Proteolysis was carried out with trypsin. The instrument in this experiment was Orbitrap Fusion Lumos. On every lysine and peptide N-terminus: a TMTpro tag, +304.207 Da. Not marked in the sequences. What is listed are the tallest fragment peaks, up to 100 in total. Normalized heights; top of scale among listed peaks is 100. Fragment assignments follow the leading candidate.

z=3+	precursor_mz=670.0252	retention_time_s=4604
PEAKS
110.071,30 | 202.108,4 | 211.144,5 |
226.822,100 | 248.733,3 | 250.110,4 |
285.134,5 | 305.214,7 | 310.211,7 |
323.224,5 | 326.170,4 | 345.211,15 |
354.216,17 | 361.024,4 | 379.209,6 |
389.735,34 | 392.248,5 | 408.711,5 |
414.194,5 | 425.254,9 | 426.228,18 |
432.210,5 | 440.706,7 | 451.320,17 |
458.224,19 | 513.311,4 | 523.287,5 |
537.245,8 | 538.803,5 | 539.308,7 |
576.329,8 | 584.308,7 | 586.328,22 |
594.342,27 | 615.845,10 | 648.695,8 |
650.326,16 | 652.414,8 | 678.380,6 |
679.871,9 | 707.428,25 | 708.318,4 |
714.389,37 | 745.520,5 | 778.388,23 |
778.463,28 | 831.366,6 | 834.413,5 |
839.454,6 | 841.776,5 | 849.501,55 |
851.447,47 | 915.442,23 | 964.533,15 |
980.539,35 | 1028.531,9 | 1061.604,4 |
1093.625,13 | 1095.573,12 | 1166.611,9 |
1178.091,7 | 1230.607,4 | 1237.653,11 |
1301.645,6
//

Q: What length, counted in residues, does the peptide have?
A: 15 residues in total.

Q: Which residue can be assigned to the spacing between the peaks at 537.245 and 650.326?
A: Observed difference: 113.081. Matching residue: leucine or isoleucine (L/I). Residue mass: 113.084.

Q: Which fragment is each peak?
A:
m/z 537.245: y4
m/z 650.326: y5
m/z 778.388: y6
m/z 915.442: y7
m/z 458.224: y7²⁺
m/z 1028.531: y8
m/z 1230.607: y10
m/z 1301.645: y11
m/z 392.248: b1
m/z 594.342: b3
m/z 707.428: b4
m/z 778.463: b5
m/z 849.501: b6
m/z 980.539: b7
m/z 1093.625: b8
m/z 615.845: b9²⁺
m/z 679.871: b10²⁺
m/z 586.328: y5-CH4SO
m/z 714.389: y6-CH4SO
m/z 851.447: y7-CH4SO
m/z 426.228: y7-CH4SO²⁺
m/z 964.533: y8-CH4SO
m/z 1095.573: y9-CH4SO
m/z 1166.611: y10-CH4SO
m/z 1237.653: y11-CH4SO
m/z 576.329: b3-H2O
m/z 648.695: prec-CH4SO³⁺
m/z 379.209: internal IHQ
m/z 110.071: imm. H
m/z 305.214: cleaved tag

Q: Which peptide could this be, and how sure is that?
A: STTLAAMIHQINM[+15.9949]TR
Confidence: confident

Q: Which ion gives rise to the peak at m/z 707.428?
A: mz=707.428; ion=b4; description=the first 4 residues (STTL), charge 1+

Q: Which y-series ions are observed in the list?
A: y4, y5, y6, y7, y8, y10 and y11.

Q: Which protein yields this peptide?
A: Twitching motility protein (pilT, Q6MGS0), residues 138 to 152.

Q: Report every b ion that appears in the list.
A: b1, b3, b4, b5, b6, b7, b8, b9 and b10.